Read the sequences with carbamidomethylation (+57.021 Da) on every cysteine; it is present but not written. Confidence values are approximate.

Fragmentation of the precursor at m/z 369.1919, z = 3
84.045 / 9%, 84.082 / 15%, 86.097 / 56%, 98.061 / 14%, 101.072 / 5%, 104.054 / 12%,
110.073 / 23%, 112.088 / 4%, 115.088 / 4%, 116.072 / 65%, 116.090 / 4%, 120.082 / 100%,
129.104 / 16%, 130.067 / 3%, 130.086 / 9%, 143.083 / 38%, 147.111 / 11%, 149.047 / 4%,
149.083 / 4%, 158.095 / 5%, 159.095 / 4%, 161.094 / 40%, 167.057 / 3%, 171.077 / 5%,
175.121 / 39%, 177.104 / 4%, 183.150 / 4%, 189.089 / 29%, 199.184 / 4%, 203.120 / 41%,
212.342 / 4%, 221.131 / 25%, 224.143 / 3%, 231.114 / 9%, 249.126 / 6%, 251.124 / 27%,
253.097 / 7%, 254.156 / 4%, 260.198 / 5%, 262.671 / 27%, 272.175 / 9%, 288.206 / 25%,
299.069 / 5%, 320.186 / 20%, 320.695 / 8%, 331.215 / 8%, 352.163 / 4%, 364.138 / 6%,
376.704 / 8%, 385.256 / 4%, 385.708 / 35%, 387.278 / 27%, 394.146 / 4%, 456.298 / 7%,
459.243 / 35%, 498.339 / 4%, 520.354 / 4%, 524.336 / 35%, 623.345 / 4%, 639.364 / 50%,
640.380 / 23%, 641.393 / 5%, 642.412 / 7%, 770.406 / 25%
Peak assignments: L/I immonium = 86.097, M immonium = 104.054, H immonium = 110.073, R-17 immonium = 112.088, F immonium = 120.082, y1-17 = 158.095, a2 = 161.094, b2-18 = 171.077, y1 = 175.121, b2 = 189.089, int TF-28 = 221.131, int TF-18 = 231.114, int TF = 249.126, int DH = 253.097, y4-17^2+ = 254.156, y4^2+ = 262.671, y2 = 288.206, y5^2+ = 320.186, int DHV = 352.163, y6-18^2+ = 376.704, y6^2+ = 385.708, y3 = 387.278, int FMD = 394.146, y7^2+ = 459.243, y4 = 524.336, y5 = 639.364, y6 = 770.406
Interpretation: STFMDHVLR (confidence 99%)
Error: +13.8 ppm | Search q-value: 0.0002 | Taxon: Homo sapiens | Specificity: one end was not made by the enzyme | Residues whose order the peaks leave open: S1-T2

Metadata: Derived from Homo sapiens. Sample conditions: strain: HK-2; material: cells. Digest: trypsin. Which instrument and fragmentation? Q Exactive and HCD.